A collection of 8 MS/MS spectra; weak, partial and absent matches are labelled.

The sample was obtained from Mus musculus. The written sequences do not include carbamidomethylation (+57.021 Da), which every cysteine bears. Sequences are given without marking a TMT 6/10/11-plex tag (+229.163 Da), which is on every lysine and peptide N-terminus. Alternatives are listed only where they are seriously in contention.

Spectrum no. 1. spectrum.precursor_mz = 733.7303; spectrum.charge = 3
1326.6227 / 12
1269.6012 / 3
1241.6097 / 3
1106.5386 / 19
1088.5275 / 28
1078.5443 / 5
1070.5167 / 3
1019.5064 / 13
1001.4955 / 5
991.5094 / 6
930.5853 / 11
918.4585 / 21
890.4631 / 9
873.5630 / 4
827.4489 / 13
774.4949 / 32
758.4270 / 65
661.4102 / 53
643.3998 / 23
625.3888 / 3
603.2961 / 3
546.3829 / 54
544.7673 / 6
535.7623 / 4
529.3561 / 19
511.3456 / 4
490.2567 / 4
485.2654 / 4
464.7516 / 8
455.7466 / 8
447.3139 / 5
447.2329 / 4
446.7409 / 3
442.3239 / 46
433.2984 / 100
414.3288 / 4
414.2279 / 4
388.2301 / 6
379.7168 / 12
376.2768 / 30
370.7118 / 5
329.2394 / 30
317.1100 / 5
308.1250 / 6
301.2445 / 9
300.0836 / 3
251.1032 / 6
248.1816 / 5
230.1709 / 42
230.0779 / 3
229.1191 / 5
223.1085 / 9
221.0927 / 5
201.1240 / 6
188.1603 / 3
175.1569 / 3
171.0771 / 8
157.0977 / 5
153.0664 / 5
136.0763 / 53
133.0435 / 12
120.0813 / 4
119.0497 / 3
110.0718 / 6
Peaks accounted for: 133.0435: immonium C(cam), 136.0763: immonium Y, 157.0977: internal GV, 201.1240: internal IS, 221.0927: internal YG, 223.1085: internal SY-CO, 229.1191: internal LD, 230.0779: internal NN(deam), 230.1709: tag ion, 251.1032: internal SY, 301.2445: a1, 308.1250: internal SYG, 317.1100: internal SNN(deam), 329.2394: b1, 376.2768: y1, 414.3288: a2, 433.2984: y2, 442.3239: b2, 511.3456: b3-H2O, 529.3561: b3, 546.3829: y3, 625.3888: b4-H2O, 643.3998: b4, 661.4102: y4, 758.4270: b5, 774.4949: y5, 873.5630: y6, 890.4631: a6, 918.4585: b6, 930.5853: y7, 991.5094: a7, 1001.4955: b7-H2O, 1019.5064: b7, 1078.5443: a8, 1088.5275: b8-H2O, 1106.5386: b8, 1241.6097: a9, 1269.6012: b9, 1326.6227: b10
Peptide candidates:
* VISNN(deam)CTSYGVLDIGK, high, 99%
Mods: deamidation on N5
Precursor mass error: +1.5 ppm

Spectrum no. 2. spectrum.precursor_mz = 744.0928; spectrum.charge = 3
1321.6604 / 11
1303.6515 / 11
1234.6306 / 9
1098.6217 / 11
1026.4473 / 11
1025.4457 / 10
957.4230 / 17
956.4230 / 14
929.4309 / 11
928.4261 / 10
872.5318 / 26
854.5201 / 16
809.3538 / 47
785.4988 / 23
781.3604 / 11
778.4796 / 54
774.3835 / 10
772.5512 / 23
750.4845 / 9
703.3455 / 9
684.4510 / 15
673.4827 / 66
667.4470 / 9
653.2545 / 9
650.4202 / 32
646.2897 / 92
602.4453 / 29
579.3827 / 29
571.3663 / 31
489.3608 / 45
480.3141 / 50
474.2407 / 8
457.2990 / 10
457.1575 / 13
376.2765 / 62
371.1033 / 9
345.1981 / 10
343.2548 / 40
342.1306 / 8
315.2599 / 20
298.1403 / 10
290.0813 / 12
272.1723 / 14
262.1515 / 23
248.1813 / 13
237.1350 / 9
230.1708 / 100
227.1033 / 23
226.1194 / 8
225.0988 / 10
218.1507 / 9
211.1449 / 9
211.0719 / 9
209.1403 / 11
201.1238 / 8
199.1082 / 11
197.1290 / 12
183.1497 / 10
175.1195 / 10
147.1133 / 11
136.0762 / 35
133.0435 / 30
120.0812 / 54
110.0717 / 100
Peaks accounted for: 110.0717: immonium H, 230.1708: tag ion, 315.2599: a1, 342.1306: internal PEN(deam), 343.2548: b1, 376.2765: y1, 457.1575: internal PEN(deam)D, 480.3141: b2, 489.3608: y2, 579.3827: b3, 602.4453: y3, 650.4202: b4, 673.4827: y4, 750.4845: a5, 772.5512: y5, 778.4796: b5, 1234.6306: b9, 1303.6515: b10-H2O, 1321.6604: b10
Peptide candidates:
* LHVAQPEN(deam)DSHVALLK, high, 98%
Mods: deamidation on N8
Precursor mass error: +1.9 ppm

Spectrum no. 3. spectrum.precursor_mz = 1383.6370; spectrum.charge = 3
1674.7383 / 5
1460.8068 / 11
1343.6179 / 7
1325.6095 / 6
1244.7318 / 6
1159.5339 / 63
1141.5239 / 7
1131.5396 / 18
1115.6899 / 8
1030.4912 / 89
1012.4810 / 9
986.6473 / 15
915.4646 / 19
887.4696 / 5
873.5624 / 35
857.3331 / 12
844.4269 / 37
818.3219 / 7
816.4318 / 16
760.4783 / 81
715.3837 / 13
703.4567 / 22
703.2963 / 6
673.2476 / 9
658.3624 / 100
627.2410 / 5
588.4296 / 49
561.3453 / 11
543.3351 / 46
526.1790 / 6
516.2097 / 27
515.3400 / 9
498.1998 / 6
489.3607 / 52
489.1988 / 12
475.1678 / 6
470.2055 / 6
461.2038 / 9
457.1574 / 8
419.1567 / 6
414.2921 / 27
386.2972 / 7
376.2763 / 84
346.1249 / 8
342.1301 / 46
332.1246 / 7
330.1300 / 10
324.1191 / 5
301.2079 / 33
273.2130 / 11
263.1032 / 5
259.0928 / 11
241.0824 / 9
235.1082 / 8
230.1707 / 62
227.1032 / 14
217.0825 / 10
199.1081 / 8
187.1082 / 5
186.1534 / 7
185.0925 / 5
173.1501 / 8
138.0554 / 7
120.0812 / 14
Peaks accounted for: 120.0812: immonium F, 185.0925: internal PS, 187.1082: internal VS, 199.1081: internal EP-CO, 217.0825: internal SE, 227.1032: internal EP, 230.1707: tag ion, 235.1082: internal SF, 241.0824: internal EE-H2O, 259.0928: internal EE, 263.1032: internal DF, 273.2130: a1, 301.2079: b1, 324.1191: internal DEP-H2O, 330.1300: internal VDD, 342.1301: internal DEP, 346.1249: internal SEE, 376.2763: y1, 386.2972: a2, 414.2921: b2, 457.1574: internal DPED, 461.2038: internal EPSF, 475.1678: internal SEEE, 489.1988: internal PEDF, 489.3607: y2, 515.3400: a3, 543.3351: b3, 588.4296: y3, 658.3624: b4, 703.2963: internal PEDFVD, 703.4567: y4, 715.3837: b5, 760.4783: y5, 816.4318: a6, 844.4269: b6, 873.5624: y6, 887.4696: a7, 915.4646: b7, 986.6473: y7, 1012.4810: b8-H2O, 1030.4912: b8, 1115.6899: y8, 1131.5396: a9, 1141.5239: b9-H2O, 1159.5339: b9, 1244.7318: y9, 1325.6095: b11-H2O, 1343.6179: b11, 1460.8068: y11, 1674.7383: b14-H3PO4
Peptide candidates:
* ALEN(deam)GEADEPSFS(ph)DPEDFVDDVSEEELLGDVLK, medium, 80%
* ALEN(deam)GEADEPS(ph)FSDPEDFVDDVSEEELLGDVLK, very low, 15%
The doubt is over which residue is modified.

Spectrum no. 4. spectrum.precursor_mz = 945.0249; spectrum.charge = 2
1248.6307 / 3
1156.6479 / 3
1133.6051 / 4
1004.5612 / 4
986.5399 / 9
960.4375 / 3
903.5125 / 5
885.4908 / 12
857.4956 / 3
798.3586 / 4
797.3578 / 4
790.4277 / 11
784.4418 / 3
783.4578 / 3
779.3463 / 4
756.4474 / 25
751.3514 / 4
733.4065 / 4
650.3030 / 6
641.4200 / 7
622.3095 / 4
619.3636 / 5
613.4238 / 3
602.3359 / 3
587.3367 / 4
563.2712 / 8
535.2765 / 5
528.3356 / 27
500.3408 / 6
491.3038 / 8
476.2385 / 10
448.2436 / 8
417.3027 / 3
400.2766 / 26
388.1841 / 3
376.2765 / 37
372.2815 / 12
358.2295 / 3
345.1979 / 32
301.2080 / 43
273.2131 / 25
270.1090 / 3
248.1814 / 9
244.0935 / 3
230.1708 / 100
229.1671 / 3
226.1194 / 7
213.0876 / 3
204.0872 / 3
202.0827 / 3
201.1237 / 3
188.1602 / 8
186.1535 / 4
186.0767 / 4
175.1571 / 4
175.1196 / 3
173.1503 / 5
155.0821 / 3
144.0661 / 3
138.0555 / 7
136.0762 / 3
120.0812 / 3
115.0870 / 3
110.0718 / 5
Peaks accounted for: 230.1708: tag ion, 244.0935: internal QD, 273.2131: a1, 301.2080: b1, 372.2815: a2, 376.2765: y1, 400.2766: b2, 491.3038: y2, 500.3408: a3, 528.3356: b3, 602.3359: y3-NH3, 613.4238: a4, 619.3636: y3, 641.4200: b4, 733.4065: y4, 756.4474: b5, 790.4277: y5, 857.4956: a6, 885.4908: b6, 903.5125: y6, 986.5399: b7, 1004.5612: y7, 1133.6051: y8, 1156.6479: b9, 1248.6307: y9
Peptide candidates:
* AVQLN(deam)ETLGNQDK, high, 99%
Mods: deamidation on N5
Precursor mass error: +2.4 ppm

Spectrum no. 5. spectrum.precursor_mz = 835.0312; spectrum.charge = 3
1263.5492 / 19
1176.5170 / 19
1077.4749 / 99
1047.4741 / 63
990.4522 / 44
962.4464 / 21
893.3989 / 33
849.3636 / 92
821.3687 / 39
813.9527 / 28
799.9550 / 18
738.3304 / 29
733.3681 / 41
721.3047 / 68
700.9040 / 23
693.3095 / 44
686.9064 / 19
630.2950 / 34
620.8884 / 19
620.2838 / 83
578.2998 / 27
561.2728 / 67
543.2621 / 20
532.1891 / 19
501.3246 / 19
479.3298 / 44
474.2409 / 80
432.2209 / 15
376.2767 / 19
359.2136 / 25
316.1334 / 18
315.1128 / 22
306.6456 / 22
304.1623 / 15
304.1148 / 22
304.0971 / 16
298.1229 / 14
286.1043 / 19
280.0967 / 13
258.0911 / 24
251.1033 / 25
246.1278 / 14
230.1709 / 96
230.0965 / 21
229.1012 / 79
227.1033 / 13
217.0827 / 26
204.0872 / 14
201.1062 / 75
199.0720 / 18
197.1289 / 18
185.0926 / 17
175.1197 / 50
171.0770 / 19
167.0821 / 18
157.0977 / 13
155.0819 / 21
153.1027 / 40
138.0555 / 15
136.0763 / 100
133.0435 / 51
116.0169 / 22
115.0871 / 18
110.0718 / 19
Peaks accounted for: 133.0435: immonium C(cam), 136.0763: immonium Y, 155.0819: internal GP, 175.1197: y1, 199.0720: internal SE-H2O, 217.0827: internal SE, 230.0965: internal PC-CO, 230.1709: tag ion, 251.1033: internal YS, 258.0911: internal PC, 304.1623: y2, 315.1128: internal GPC, 359.2136: b1, 432.2209: y3, 474.2409: b2, 543.2621: b3-H2O, 561.2728: b3, 620.2838: y5, 693.3095: a4, 721.3047: b4, 733.3681: y6, 821.3687: a5, 849.3636: b5, 893.3989: y7, 962.4464: b6, 990.4522: y8, 1047.4741: y9, 1077.4749: b7, 1176.5170: y10, 1263.5492: y11
Peptide candidates:
* EDSCQLN(deam)YSEGPCLGMQER, high, 99%
Mods: deamidation on N7
Precursor mass error: +2.1 ppm

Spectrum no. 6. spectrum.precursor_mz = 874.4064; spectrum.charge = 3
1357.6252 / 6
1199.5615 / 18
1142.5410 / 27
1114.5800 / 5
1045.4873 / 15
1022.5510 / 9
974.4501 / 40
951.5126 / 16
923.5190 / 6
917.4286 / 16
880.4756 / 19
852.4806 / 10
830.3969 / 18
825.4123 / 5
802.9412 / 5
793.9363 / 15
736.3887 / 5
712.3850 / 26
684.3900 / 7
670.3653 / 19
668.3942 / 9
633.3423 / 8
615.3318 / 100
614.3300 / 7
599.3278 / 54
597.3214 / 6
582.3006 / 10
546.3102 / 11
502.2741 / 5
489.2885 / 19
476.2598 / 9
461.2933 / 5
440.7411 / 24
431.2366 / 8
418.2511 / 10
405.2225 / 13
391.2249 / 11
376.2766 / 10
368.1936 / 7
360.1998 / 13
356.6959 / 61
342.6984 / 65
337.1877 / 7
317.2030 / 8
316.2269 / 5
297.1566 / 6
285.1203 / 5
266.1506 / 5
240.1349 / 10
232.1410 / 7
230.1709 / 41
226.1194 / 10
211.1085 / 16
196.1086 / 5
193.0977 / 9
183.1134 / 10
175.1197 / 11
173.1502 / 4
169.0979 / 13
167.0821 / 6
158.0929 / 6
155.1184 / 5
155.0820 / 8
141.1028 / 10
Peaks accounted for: 141.1028: internal PA-CO, 155.0820: internal GP, 158.0929: y1-NH3, 169.0979: internal PA, 175.1197: y1, 226.1194: internal GPA, 230.1709: tag ion, 232.1410: y2, 240.1349: internal PAA, 266.1506: internal PPA, 297.1566: internal PAAG, 317.2030: b1, 337.1877: internal PPAA, 360.1998: y4, 368.1936: internal PAAAG, 418.2511: b2, 431.2366: y5, 461.2933: a3, 489.2885: b3, 502.2741: y6, 546.3102: b4, 582.3006: y7-NH3, 599.3278: y7, 615.3318: b5-H3PO4, 670.3653: y8, 712.3850: b6-H3PO4, 830.3969: y9, 880.4756: b8-H3PO4, 917.4286: y10, 951.5126: b9-H3PO4, 974.4501: y11, 1022.5510: b10-H3PO4, 1045.4873: y12, 1142.5410: y13, 1199.5615: y14, 1357.6252: y16
Peptide candidates:
* STAGS(ph)PPAAAGSGTGPAGSCAPAAGAGR, high, 99%
Mods: phosphorylation on S5
Precursor mass error: +2.7 ppm

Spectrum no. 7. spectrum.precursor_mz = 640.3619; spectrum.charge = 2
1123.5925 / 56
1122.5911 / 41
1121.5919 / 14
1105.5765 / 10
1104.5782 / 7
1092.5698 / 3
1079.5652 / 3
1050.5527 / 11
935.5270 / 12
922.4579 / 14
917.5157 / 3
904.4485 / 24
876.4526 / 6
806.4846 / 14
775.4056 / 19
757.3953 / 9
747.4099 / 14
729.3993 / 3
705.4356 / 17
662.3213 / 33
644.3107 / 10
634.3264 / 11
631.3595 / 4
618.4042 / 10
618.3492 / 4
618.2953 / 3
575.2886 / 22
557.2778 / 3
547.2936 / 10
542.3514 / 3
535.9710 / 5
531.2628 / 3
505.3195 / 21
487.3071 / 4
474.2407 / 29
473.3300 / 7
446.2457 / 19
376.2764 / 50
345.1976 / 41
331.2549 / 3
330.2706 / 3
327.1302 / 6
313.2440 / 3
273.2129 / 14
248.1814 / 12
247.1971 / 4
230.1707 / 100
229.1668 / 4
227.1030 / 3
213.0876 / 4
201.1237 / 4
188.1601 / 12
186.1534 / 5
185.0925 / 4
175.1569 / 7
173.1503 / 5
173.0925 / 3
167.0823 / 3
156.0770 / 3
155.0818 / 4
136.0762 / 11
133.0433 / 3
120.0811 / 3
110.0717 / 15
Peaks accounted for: 201.1237: internal SL, 230.1707: tag ion, 345.1976: b1, 376.2764: y1, 446.2457: a2, 474.2407: b2, 487.3071: y2-H2O, 505.3195: y2, 547.2936: a3, 557.2778: b3-H2O, 575.2886: b3, 618.4042: y3, 631.3595: precursor-H2O^2, 634.3264: a4, 644.3107: b4-H2O, 662.3213: b4, 705.4356: y4, 747.4099: a5, 757.3953: b5-H2O, 775.4056: b5, 806.4846: y5, 876.4526: a6, 904.4485: b6, 917.5157: y6-H2O, 935.5270: y6
Peptide candidates:
* N(deam)Q(deam)TSLEK, high, 99%
Mods: deamidation on N1 and deamidation on Q2
Precursor mass error: +1.5 ppm

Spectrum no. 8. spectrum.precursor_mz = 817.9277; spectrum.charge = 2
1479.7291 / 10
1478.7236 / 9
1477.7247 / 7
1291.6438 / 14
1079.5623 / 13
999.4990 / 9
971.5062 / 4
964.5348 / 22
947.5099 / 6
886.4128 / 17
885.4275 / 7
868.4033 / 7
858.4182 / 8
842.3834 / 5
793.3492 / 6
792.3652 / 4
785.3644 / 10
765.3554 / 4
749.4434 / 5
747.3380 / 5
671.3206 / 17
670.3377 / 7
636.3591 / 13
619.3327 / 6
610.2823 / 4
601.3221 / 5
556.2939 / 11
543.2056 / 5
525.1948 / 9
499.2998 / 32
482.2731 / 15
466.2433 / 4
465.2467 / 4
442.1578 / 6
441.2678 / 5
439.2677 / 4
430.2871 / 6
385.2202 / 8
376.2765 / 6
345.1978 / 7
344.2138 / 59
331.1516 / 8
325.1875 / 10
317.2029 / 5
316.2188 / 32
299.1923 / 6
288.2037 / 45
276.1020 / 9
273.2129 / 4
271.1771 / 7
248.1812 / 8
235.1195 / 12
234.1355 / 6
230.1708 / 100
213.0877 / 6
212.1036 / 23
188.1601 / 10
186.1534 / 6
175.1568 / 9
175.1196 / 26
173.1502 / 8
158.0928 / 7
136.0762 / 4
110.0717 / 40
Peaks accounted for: 110.0717: immonium H, 158.0928: y1-NH3, 175.1196: y1, 212.1036: internal PN, 213.0877: internal PN(deam), 230.1708: tag ion, 235.1195: internal HP, 271.1771: y2-NH3, 288.2037: y2, 316.2188: a1, 325.1875: internal PNL, 344.2138: b1, 385.2202: y3-NH3, 441.2678: b2, 442.1578: internal PN(deam)N(deam)N, 466.2433: internal NTIH, 482.2731: y4-NH3, 499.2998: y4, 543.2056: internal PN(deam)N(deam)NT, 556.2939: b3, 619.3327: y5-NH3, 636.3591: y5, 671.3206: b4, 749.4434: y6, 785.3644: b5, 858.4182: a6, 868.4033: b6-H2O, 886.4128: b6, 947.5099: y8-NH3, 964.5348: y8, 971.5062: a7, 999.4990: b7, 1079.5623: y9, 1291.6438: y11
Peptide candidates:
* NPN(deam)N(deam)NTIHPNLR, high, 99%
Mods: deamidation on N3 and deamidation on N4
Precursor mass error: +2.0 ppm